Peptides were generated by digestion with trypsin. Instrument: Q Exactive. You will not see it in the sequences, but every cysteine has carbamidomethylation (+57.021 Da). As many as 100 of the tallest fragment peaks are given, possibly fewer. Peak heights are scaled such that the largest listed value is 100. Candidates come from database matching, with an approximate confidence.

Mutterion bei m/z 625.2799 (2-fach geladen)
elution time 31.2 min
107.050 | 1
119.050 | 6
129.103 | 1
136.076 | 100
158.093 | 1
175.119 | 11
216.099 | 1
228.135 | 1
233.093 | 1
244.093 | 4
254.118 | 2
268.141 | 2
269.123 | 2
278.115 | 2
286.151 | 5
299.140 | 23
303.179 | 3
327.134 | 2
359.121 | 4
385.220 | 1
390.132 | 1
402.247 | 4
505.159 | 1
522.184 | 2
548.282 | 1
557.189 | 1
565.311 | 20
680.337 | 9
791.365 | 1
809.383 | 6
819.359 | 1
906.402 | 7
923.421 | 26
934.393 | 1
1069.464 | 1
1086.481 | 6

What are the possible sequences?
YYNEDYVQR
Assignment confidence: near certain, 99%

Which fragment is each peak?
175.119 y1+
303.179 y2+
402.247 y3+
565.311 y4+
680.337 y5+
809.383 y6+
923.421 y7+
1086.481 y8+
327.134 b2+
158.093 y1-NH3+
286.151 y2-NH3+
385.220 y3-NH3+
548.282 y4-NH3+
791.365 y6-H2O+
906.402 y7-NH3+
1069.464 y8-NH3+
299.140 a2+
216.099 int(NE-CO)
228.135 int(VQ)
244.093 int(NE)
278.115 int(YN)
359.121 int(NED)
522.184 int(YNED)
136.076 immonium Y

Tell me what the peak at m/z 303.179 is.
At m/z 303.179: y2+, corresponding to the last 2 residues (QR), charge 1+.

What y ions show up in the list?
y1, y2, y3, y4, y5, y6, y7 and y8.

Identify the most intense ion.
m/z 136.076, ion immonium Y, the immonium ion of tyrosine.

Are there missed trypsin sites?
No missed cleavages.